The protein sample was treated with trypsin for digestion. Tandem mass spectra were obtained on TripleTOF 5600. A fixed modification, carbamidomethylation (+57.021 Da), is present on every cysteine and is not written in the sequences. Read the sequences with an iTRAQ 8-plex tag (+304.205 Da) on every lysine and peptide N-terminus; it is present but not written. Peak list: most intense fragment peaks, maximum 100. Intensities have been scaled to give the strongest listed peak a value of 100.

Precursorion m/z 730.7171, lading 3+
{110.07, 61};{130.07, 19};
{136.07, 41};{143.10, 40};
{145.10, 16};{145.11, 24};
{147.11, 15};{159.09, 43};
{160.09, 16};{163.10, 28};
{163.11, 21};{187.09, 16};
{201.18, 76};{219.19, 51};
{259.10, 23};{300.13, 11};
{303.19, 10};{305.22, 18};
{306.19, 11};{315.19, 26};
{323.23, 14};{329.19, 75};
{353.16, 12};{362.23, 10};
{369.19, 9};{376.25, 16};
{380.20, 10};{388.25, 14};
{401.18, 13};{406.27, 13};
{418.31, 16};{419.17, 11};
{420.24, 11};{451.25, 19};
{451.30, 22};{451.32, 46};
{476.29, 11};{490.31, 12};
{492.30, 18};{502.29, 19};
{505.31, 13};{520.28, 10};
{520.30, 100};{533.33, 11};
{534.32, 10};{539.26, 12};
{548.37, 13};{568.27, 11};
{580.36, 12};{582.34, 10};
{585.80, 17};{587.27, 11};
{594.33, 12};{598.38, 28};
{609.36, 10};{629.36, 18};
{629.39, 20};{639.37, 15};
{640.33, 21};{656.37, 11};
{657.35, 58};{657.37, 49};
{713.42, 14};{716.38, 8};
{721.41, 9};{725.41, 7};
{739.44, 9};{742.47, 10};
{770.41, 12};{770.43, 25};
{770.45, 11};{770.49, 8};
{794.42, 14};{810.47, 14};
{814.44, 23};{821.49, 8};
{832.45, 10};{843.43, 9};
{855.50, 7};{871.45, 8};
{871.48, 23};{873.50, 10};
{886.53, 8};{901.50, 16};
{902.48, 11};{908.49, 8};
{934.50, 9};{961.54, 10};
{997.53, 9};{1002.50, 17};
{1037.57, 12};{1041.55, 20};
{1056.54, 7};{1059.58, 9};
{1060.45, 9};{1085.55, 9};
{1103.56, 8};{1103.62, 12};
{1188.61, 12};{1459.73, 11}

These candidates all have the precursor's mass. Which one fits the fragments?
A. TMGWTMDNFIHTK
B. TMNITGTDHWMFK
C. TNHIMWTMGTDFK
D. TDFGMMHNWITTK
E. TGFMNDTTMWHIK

C. Match counts for b and y ions: 2 for A, 3 for B, 13 for C, 1 for D and 1 for E.

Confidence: 99%
Explained peaks: 520.30 is b2 | 329.19 is b3²⁺ | 110.07 is immonium H | 657.37 is b3 | 451.32 is y1 | 159.09 is immonium W | 598.38 is y2 | 871.48 is y5 | 640.33 is b3-NH3 | 451.25 is b5²⁺ | 502.29 is b2-H2O | 629.36 is a3 | 1002.50 is y6 | 585.80 is b7-H2O²⁺ | 901.50 is b5 | 713.42 is y3 | 1188.61 is b7 | 1459.73 is b10-H2O | 770.45 is b4 | 419.17 is internal MWT | 568.27 is internal HIMW | 1085.55 is y7-H2O | 1103.56 is y7